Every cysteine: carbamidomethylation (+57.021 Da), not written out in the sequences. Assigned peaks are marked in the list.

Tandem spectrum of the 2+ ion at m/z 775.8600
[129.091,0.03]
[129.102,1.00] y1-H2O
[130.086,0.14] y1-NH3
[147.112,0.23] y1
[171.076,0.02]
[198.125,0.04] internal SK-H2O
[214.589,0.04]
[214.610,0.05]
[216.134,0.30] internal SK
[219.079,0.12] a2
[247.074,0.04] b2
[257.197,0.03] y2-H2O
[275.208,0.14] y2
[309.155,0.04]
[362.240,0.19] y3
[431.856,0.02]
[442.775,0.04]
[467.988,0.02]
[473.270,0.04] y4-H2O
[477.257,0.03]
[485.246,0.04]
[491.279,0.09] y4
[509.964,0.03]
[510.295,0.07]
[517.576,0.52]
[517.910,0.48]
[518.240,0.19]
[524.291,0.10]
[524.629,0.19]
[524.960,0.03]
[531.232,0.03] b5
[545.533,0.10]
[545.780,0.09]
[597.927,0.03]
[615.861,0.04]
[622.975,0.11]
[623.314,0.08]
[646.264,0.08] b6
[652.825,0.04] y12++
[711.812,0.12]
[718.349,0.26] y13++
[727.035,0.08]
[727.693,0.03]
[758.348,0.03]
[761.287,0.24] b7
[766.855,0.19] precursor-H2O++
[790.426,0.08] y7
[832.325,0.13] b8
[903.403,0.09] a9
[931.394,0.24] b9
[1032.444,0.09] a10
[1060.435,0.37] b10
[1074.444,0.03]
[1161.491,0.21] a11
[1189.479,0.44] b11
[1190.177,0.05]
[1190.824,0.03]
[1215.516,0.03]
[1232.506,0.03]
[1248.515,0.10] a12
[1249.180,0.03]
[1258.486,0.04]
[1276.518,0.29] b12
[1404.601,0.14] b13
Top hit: DMAGRDDAVEESKK, probability 0.99
Modified residues: none
Theoretical neutral mass: 1549.7042 Da
Error: +0.8 ppm
Matched intensity: 65%
Cleavages seen: 11 of 13
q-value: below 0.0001
Measured neutral mass: 1549.705 Da

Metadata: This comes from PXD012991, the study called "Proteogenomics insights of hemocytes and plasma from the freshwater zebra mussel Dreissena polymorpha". Species of origin: Dreissena polymorpha. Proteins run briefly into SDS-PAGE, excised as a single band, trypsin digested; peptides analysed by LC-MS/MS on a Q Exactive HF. The digestion used trypsin.